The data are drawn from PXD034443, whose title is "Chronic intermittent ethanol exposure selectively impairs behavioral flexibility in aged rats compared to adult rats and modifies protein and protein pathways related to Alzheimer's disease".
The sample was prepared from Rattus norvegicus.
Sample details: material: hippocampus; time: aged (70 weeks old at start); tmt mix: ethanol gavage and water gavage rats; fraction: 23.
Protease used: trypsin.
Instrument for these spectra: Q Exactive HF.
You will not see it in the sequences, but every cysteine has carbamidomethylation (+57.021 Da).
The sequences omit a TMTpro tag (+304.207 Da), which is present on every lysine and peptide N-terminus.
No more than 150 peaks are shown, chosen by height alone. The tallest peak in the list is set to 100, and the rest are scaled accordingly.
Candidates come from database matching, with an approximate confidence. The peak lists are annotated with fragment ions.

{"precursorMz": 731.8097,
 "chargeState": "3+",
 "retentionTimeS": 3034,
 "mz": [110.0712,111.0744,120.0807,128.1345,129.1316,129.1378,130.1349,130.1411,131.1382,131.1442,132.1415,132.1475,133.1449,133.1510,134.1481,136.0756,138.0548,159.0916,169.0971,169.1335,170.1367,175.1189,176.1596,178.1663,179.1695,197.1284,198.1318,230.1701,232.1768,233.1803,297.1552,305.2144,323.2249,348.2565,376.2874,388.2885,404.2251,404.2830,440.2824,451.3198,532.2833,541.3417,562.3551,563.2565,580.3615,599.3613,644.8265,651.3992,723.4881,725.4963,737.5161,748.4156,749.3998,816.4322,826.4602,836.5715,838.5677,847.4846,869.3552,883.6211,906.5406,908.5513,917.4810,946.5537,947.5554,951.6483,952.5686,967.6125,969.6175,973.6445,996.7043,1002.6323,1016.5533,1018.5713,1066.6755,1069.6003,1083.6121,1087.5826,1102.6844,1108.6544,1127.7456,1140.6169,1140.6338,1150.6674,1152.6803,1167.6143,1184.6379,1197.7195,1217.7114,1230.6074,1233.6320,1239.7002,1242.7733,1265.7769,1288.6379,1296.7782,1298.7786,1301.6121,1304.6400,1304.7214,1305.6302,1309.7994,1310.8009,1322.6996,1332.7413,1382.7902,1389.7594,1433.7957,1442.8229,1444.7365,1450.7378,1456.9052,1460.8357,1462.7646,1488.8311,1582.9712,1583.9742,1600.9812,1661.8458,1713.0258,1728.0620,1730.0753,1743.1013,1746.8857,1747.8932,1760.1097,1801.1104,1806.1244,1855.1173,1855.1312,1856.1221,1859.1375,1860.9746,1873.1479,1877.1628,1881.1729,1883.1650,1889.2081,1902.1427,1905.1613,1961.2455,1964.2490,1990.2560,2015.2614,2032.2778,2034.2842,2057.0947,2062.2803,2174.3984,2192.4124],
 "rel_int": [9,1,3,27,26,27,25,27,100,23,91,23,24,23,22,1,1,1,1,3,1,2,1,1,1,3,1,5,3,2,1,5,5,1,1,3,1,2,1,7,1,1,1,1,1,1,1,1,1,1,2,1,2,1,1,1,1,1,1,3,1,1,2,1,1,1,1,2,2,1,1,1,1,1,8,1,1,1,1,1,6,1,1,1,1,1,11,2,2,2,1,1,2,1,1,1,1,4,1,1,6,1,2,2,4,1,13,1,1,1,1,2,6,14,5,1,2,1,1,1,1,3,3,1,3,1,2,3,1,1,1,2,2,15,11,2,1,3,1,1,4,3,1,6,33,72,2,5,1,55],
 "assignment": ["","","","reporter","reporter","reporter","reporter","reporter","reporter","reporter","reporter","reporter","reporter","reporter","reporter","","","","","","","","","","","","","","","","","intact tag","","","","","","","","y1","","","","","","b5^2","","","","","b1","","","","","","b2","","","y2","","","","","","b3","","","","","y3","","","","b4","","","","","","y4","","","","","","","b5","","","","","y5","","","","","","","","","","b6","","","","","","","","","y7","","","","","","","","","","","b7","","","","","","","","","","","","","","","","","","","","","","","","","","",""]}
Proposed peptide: KTLDMIKK (90%)
PTMs: only the fixed ones; Elemental formula: C75[13C]28H181N15[15N]8O24S; Calculated monoisotopic mass: 2192.4073 Da; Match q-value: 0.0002; From protein: Endoplasmin (Hsp90b1, Q66HD0); Protein positions: 467-474; Taxon: Rattus norvegicus; Order taken from the database: none